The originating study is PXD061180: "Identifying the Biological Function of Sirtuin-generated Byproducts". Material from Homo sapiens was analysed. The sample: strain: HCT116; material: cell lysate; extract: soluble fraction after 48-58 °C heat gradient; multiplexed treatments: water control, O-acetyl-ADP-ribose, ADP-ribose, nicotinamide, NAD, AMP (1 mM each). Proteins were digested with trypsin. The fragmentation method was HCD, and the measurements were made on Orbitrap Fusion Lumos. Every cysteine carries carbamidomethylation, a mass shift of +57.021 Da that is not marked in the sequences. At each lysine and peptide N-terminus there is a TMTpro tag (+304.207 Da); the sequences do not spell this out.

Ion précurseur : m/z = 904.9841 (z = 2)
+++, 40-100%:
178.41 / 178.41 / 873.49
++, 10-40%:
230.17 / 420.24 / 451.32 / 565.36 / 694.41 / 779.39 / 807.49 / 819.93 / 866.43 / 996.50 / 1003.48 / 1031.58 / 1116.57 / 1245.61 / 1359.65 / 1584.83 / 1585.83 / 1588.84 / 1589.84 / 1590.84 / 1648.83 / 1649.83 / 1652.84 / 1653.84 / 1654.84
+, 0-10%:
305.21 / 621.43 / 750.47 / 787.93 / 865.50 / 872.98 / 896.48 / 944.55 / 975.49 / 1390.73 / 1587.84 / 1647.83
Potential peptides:
#1 M(ox)YETVDEGLK (0.90)
Modifications: oxidation on M1
Theoretical neutral mass: 1807.9523 Da
Bond coverage: 4 of 9
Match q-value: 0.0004
From protein: Protein O-glucosyltransferase 3 (POGLUT3, Q7Z4H8)
Measured neutral mass: 1807.954 Da
Interpreted peaks: 451.32 is y1, 621.43 is y3, 750.47 is y4, 865.50 is y5, 872.98 is precursor-CH4SO^2+, 896.48 is precursor-NH3^2+, 305.21 is intact tag